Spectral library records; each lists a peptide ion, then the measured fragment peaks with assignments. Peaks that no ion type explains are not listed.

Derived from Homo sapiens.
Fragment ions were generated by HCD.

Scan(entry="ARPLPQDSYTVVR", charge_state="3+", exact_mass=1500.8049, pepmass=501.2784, peaks=[
    (136.076, 224, "imm Y"),
    (173.129, 40, "int. TV-CO"),
    (175.120, 123, "y1"),
    (183.150, 48, "int. PL-CO"),
    (201.124, 29, "int. TV"),
    (203.067, 24, "int. DS"),
    (211.120, 148, "b2-NH3"),
    (211.144, 29, "int. PL"),
    (226.119, 119, "int. PQ"),
    (228.147, 118, "b2"),
    (257.162, 61, "y2-NH3"),
    (268.172, 150, "b5++"),
    (274.188, 103, "y2"),
    (325.198, 26, "b3"),
    (332.203, 41, "b6++"),
    (341.147, 160, "int. PQD"),
    (353.699, 24, "y6-H2O++"),
    (373.257, 173, "y3"),
    (389.715, 35, "b7++"),
    (410.289, 209, "a4"),
    (433.232, 38, "b8++"),
    (438.284, 999, "b4"),
    (474.305, 605, "y4"),
    (524.266, 34, "y9-NH3++"),
    (532.776, 31, "y9++"),
    (551.285, 19, "int. PLPQD"),
    (619.358, 28, "y5-H2O"),
    (637.369, 340, "y5"),
    (663.396, 100, "b6"),
    (706.389, 42, "y6-H2O"),
    (724.402, 280, "y6"),
    (761.401, 35, "b7-NH3"),
    (778.423, 160, "b7"),
    (821.417, 88, "y7-H2O"),
    (839.428, 365, "y7"),
    (847.447, 80, "b8-H2O"),
    (865.455, 99, "b8"),
    (949.476, 24, "y8-H2O"),
    (950.467, 45, "y8-NH3"),
    (967.490, 50, "y8")
])
Estimated probability: 99%

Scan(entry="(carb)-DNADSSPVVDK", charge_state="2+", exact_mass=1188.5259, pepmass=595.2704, peaks=[
    (129.102, 879, "y1-H2O"),
    (130.086, 577, "y1-NH3"),
    (131.045, 340, "a1"),
    (147.113, 999, "y1"),
    (158.092, 197, "int. NA-CO"),
    (159.040, 494, "b1"),
    (169.134, 271, "int. PV-CO"),
    (186.087, 118, "int. NA"),
    (197.129, 397, "int. PV"),
    (244.130, 79, "y2-H2O"),
    (255.072, 199, "b2-H2O"),
    (256.056, 83, "b2-NH3"),
    (262.140, 680, "y2"),
    (273.083, 658, "b2"),
    (284.160, 128, "int. SPV"),
    (296.197, 166, "int. PVV"),
    (301.114, 79, "int. NAD"),
    (343.198, 76, "y3-H2O"),
    (344.120, 142, "b3"),
    (361.208, 750, "y3"),
    (371.193, 84, "int. SSPV"),
    (387.151, 83, "int. DSSP"),
    (411.224, 294, "int. PVVD"),
    (460.279, 100, "y4"),
    (557.329, 815, "y5"),
    (626.352, 85, "y6-H2O"),
    (644.361, 273, "y6"),
    (731.394, 431, "y7"),
    (828.410, 205, "y8-H2O"),
    (846.422, 718, "y8"),
    (917.459, 253, "y9")
])
Estimated probability: 99%

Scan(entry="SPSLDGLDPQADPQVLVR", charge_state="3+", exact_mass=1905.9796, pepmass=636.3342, peaks=[
    (157.098, 43, "a2"),
    (175.119, 210, "y1"),
    (185.092, 89, "b2"),
    (226.118, 321, "int. PQ"),
    (254.113, 41, "b3-H2O"),
    (272.124, 40, "b3"),
    (297.156, 199, "int. PQA"),
    (347.716, 44, "y6-NH3++"),
    (356.229, 337, "y6++"),
    (367.197, 46, "b4-H2O"),
    (387.272, 104, "y3"),
    (412.182, 141, "int. DPQA"),
    (413.200, 45, "int. PSLD"),
    (486.341, 131, "y4"),
    (500.232, 78, "b5"),
    (553.301, 51, "y10-NH3++"),
    (557.259, 49, "b6"),
    (561.817, 97, "y10++"),
    (614.401, 111, "y5"),
    (652.327, 60, "b7-H2O"),
    (670.340, 77, "b7"),
    (711.451, 999, "y6"),
    (767.355, 63, "b8-H2O"),
    (785.366, 597, "b8"),
    (826.480, 238, "y7"),
    (897.515, 229, "y8"),
    (1010.479, 54, "b10"),
    (1196.537, 38, "b12")
])
Estimated probability: 99%